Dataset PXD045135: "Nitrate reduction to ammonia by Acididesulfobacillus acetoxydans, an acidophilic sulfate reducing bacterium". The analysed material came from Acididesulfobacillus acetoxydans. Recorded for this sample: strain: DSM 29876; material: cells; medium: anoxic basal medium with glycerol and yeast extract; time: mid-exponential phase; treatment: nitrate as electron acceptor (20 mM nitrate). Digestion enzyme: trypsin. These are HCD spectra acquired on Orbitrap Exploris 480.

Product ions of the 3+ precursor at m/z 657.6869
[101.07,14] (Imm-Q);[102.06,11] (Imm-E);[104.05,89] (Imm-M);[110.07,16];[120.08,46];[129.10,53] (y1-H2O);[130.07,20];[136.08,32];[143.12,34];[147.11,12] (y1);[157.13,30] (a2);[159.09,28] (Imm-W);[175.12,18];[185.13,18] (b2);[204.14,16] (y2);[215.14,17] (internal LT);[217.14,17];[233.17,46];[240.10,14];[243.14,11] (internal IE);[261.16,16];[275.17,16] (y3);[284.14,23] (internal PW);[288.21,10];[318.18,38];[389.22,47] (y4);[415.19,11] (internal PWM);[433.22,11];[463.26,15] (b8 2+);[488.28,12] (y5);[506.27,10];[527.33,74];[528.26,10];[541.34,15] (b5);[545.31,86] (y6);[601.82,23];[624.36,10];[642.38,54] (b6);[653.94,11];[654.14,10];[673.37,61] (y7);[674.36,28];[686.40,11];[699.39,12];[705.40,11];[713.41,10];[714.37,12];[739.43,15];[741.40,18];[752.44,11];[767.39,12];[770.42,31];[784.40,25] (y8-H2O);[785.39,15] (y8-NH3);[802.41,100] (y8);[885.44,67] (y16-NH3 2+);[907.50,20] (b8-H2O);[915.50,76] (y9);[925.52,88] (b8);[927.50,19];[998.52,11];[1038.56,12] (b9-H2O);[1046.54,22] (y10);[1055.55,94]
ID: ALDKLTPWMIEQGVNAGK - very strong
Modifications: none | Formula: C88H143N23O26S | Calculated mass: 1970.0295 Da | Precursor mass error: +4.7 ppm | Bonds covered: 13 of 17 | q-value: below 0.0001 | Protein: Uroporphyrinogen decarboxylase (DEACI_1425, A0A8S0WF84) | Residues: 242-259 | Organism: Acididesulfobacillus acetoxydans | Residues the ladder does not order: A1-L2, D3-L5, P7-W8
Probably mixed in: LFGLDQDPAAIR, 2+, precursor 658.36. Ions: y1 175.12, b2 261.16, y2 288.21, b3 318.18, y5 527.33, y7 770.42, y10 1055.55